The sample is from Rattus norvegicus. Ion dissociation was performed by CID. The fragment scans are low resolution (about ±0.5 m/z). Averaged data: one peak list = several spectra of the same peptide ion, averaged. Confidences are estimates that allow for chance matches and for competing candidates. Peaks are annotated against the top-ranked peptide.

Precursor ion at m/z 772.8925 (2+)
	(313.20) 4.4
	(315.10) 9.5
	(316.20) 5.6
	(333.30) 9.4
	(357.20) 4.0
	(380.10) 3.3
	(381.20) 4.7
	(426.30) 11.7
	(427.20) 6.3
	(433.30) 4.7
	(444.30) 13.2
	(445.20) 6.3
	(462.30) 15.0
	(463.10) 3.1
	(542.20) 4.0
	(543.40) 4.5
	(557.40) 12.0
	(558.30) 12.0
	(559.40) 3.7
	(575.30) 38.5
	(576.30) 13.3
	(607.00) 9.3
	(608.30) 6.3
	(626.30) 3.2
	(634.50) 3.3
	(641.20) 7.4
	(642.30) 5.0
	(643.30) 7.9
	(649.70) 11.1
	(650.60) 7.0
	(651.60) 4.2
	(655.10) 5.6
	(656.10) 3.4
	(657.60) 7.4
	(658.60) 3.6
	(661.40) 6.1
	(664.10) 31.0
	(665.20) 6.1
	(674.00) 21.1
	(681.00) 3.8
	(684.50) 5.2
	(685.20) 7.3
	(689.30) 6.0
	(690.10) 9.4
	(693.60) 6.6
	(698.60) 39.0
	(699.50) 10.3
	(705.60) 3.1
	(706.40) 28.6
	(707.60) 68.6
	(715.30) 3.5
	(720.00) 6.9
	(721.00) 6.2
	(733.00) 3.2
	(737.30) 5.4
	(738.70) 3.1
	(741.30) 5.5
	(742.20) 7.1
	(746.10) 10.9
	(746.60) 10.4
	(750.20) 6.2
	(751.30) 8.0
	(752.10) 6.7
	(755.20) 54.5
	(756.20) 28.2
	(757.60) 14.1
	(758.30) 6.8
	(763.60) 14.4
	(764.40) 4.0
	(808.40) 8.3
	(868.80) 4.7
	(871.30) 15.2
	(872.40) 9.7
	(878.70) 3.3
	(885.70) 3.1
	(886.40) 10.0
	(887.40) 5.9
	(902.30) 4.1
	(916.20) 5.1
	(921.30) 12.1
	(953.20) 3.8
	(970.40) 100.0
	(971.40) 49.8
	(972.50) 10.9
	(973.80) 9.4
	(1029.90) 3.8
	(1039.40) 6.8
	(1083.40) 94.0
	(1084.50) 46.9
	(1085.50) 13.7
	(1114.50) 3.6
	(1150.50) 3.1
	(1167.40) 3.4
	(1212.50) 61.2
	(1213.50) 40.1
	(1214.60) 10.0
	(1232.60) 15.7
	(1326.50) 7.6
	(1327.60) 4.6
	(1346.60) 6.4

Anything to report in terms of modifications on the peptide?
None.

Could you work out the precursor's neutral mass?
Using (m/z − 1.00728) × 2, the mass is 1543.770 Da.

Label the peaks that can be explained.
y3 333.30, y4 462.30, y5 575.30, y8 902.30, y9 1039.40, y10 1167.40, y11^2 649.70, b5 643.30, b7 871.30, b8 970.40, b9 1083.40, b10 1212.50, b10^2 607.00, b11 1326.50, b11^2 664.10, b12^2 707.60, y3-H2O 315.10, y5-NH3 558.30, y10-NH3 1150.50, b5-NH3 626.30, p-H2O^2 763.60, y4 iso1 463.10, y5-NH3 iso1 559.40, y5 iso1 576.30, b7 iso1 872.40, b8 iso1 971.40, b9 iso1 1084.50, b10 iso1 1213.50, b11 iso1 1327.60

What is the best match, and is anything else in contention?
VFMQHIDVLENSL
Confidence in the match: 99%

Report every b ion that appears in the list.
b5, b7, b8, b9, b10, b11 and b12.